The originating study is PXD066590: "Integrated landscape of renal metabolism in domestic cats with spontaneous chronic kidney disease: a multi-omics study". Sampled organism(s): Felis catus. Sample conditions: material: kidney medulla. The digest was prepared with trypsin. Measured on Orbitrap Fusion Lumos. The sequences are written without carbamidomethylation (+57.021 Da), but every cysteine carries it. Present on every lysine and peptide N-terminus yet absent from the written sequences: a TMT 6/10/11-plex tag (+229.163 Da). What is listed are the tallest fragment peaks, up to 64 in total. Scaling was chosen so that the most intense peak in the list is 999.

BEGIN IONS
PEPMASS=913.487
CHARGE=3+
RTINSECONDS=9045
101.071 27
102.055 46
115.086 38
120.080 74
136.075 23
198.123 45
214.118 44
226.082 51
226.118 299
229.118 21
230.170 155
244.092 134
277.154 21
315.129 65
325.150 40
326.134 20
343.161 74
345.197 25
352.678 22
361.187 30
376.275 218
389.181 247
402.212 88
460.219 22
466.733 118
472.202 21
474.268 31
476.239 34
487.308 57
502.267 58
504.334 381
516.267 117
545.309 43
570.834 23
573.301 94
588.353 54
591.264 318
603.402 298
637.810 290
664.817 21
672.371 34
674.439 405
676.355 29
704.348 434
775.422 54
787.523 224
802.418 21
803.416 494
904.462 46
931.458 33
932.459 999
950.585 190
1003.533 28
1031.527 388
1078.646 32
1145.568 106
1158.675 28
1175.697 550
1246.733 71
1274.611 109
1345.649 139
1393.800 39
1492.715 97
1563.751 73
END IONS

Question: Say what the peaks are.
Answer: 376.275 (y1), 504.334 (y2), 603.402 (y3), 674.439 (y4), 787.523 (y5), 950.585 (y6), 1078.646 (y7), 1175.697 (y8), 588.353 (y8^2), 1246.733 (y9), 1393.800 (y10), 345.197 (b1), 476.239 (b2), 591.264 (b3), 704.348 (b4), 803.416 (b5), 932.459 (b6), 1031.527 (b7), 1145.568 (b8), 1274.611 (b9), 1345.649 (b10), 1492.715 (b11), 1563.751 (b12), 487.308 (y2-NH3), 1158.675 (y8-NH3), 676.355 (a4), 775.422 (a5), 904.462 (a6), 1003.533 (a7), 198.123 (PQ-CO internal), 214.118 (VN internal), 226.082 (NE-H2O internal), 226.118 (PQ internal), 229.118 (DL internal), 244.092 (NE internal), 277.154 (YL internal), 315.129 (NEA internal), 325.150 (EVN-H2O internal), 343.161 (EVN internal), 389.181 (PQY internal), 460.219 (APQY internal), 472.202 (EVNE internal), 502.267 (PQYL internal), 573.301 (PQYLA internal), 672.371 (PQYLAV internal), 101.071 (imm. Q), 102.055 (imm. E), 120.080 (imm. F), 136.075 (imm. Y), 230.170 (cleaved tag)

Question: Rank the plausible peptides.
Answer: DMDLVEVNEAFAPQYLAVQK
Match confidence: 99%

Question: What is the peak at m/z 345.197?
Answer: m/z: 345.197 | Ion: b1 | Description: the first residue (D), charge 1+

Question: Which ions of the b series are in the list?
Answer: b1, b2, b3, b4, b5, b6, b7, b8, b9, b10, b11 and b12.

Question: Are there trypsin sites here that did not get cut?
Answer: The peptide contains none.

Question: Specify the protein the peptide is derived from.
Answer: Acetyl-CoA acyltransferase 2 (ACAA2, A0ABI7Y556), residues 313 to 332.